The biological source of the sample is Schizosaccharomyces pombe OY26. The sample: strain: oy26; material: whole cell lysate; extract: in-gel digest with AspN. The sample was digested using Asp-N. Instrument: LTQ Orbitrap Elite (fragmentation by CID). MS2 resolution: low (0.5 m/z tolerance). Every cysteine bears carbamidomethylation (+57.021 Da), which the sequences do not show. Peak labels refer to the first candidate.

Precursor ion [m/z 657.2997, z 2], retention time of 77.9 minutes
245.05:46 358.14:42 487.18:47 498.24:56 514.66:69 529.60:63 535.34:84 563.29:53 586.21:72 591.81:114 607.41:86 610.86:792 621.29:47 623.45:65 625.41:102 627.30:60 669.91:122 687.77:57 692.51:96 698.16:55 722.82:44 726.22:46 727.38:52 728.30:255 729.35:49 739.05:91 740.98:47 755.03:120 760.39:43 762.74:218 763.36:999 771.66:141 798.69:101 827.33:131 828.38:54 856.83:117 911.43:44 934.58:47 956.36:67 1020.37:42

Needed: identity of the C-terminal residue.
Phenylalanine (F)

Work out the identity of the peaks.
498.24: y4; 627.30: y5; 728.30: y6; 827.33: y7; 956.36: y8; 535.34: y9 2+; 245.05: b2; 358.14: b3; 487.18: b4; 586.21: b5; 1020.37: b9; 729.35: y6 isotope; 828.38: y7 isotope

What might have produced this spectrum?
DELEVTEGM[Oxidation]KF
Conf.: confident

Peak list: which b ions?
b2, b3, b4, b5 and b9.

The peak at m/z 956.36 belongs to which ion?
The peak at m/z 956.36 is the ion y8, which here means the last 8 residues (EVTEGMKF), charge 1+.